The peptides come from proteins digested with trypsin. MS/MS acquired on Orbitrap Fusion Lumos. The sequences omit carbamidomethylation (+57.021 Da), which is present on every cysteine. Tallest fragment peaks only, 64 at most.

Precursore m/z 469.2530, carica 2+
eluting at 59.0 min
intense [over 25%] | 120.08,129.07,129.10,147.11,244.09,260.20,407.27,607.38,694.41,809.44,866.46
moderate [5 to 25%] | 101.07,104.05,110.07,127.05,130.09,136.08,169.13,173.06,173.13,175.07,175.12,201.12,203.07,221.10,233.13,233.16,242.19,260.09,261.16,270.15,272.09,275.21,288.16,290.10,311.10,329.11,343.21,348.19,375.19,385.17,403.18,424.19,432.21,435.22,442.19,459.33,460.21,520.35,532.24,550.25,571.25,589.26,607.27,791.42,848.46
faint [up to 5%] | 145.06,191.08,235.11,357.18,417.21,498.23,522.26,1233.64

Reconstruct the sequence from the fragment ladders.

Given a precursor m/z of 469.2530 and a charge of 2+, the neutral mass equals 936.491 Da.

Starting from water plus a proton (19.018), the y series reads from the C-terminus:
y1 147.11: +128.09 = K
y2 260.20: +113.09 = L/I
y3 407.27: +147.07 = F
y4 520.35: +113.08 = L/I
y5 607.38: +87.03 = S
y6 694.41: +87.03 = S
y7 809.44: +115.03 = D
y8 866.46: +57.02 = G
Subtract the last y ion from the whole peptide (MH+): 71.04 = A

Reading the b ions from the N-terminus, with a proton (1.007) as the start:
b(n) 129.07: +128.06 = possibly Q, or A + G
b(n) 244.09: +115.02 = D

We match the spectrum to AGDSSLFIK, calculated mass 936.492 Da. Note that the steps do not separate L from I.

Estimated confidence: very high, 99%
What each peak is: 147.11 [y1 +K], 260.20 [y2 +I], 407.27 [y3 +F], 520.35 [y4 +L], 607.38 [y5 +S], 694.41 [y6 +S], 809.44 [y7 +D], 866.46 [y8 +G], 129.07 [b2 +AG], 244.09 [b3 +D], 129.10 [y1-H2O], 130.09 [y1-NH3], 242.19 [y2-H2O], 791.42 [y7-H2O], 848.46 [y8-H2O], 145.06 [GD-CO internal], 173.06 [GD internal], 173.13 [SL-CO internal], 175.07 [SS internal], 201.12 [SL internal], 203.07 [DS internal], 233.16 [LF-CO internal], 260.09 [GDS internal], 261.16 [LF internal], 270.15 [SSL-H2O internal], 272.09 [DSS-H2O internal], 288.16 [SSL internal], 290.10 [DSS internal], 348.19 [SLF internal], 403.18 [DSSL internal], 435.22 [SSLF internal], 120.08 [F immonium]